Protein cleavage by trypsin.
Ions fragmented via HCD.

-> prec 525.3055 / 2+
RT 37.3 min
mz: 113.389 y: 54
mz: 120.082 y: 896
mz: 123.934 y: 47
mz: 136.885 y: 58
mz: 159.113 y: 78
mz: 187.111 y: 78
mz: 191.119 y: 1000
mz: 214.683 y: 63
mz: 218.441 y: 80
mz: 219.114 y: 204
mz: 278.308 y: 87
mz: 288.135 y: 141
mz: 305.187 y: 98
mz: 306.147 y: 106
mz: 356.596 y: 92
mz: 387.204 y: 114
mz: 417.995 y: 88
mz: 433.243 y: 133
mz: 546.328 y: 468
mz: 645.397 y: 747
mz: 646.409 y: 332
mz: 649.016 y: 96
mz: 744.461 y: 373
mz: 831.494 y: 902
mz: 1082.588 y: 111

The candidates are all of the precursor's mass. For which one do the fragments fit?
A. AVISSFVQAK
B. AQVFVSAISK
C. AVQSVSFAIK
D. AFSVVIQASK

D

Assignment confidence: near certain
Assignments:
  120.082 imm. F
  159.113 internal SV-CO
  187.111 internal SV
  191.119 a2
  219.114 b2
  288.135 b3-H2O
  305.187 y3
  306.147 b3
  387.204 b4-H2O
  433.243 y4
  546.328 y5
  645.397 y6
  744.461 y7
  831.494 y8